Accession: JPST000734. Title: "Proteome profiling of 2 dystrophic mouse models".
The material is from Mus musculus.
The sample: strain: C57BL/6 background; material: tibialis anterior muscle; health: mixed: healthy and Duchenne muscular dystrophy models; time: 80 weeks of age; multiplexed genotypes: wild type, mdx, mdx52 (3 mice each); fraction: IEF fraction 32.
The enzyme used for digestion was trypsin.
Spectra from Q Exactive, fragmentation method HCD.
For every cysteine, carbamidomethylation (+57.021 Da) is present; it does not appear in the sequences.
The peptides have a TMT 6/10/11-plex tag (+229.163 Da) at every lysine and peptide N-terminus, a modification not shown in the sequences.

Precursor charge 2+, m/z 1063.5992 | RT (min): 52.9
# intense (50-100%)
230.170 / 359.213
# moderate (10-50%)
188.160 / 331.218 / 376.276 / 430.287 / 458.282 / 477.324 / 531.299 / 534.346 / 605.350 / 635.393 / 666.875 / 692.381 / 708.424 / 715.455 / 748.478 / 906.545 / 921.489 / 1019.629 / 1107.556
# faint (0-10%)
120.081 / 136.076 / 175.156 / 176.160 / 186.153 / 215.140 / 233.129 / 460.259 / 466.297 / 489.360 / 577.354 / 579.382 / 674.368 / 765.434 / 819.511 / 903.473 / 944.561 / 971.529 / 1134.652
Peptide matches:
1. EVFSTQADLSAITGTK (fairly confident, 90%)
Modified residues: only the fixed ones
Chemical formula: C88[13C]8H158N20[15N]2O31
Monoisotopic mass: 2125.1672 Da
Precursor mass error: +7.8 ppm
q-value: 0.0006
Residues the ladder does not order: T5-Q6
Ions assigned:
y1 376.28
y2 477.32
y3 534.35
y4 635.39
y5 748.48
y6 819.51
y7 906.55
y8 1019.63
y9 1134.65
b1 359.21
b2 458.28
b3 605.35
b4 692.38
b6 921.49
b8 1107.56
b4-H2O 674.37
b6-H2O 903.47
a1 331.22
a2 430.29
a3 577.35
internal IT 215.14
imm. F 120.08
intact tag 230.17